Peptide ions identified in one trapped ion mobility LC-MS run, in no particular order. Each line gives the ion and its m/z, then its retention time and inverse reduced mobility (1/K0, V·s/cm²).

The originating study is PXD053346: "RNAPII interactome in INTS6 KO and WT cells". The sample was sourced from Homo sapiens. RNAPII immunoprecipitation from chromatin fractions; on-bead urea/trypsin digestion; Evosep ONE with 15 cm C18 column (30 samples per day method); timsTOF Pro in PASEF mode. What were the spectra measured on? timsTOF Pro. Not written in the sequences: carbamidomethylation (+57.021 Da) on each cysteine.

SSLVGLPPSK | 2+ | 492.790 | 19.6 min | 0.811
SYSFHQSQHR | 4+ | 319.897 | 6.9 min | 0.659
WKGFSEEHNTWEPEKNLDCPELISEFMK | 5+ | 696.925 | 34.2 min | 0.942
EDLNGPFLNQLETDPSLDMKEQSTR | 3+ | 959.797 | 32.6 min | 1.084
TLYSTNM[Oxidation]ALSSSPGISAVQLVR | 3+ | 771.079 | 32.6 min | 1.028
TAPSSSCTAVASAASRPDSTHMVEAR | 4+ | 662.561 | 14.6 min | 0.907
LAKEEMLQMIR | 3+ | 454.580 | 24.1 min | 0.772
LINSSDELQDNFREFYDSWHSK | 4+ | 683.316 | 35.4 min | 0.871
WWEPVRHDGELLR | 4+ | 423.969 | 24.2 min | 0.777
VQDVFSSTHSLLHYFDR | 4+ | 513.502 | 33.7 min | 0.816
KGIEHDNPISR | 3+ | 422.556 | 8.4 min | 0.772
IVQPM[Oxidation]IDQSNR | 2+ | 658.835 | 14.3 min | 0.924
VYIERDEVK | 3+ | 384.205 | 11.2 min | 0.708
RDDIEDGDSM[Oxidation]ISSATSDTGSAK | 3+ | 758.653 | 14.1 min | 0.875
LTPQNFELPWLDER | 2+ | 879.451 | 41.6 min | 1.058
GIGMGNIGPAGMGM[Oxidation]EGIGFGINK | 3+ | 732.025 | 34.6 min | 0.967
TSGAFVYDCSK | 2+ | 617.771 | 16.2 min | 0.890
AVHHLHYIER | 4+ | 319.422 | 7.8 min | 0.669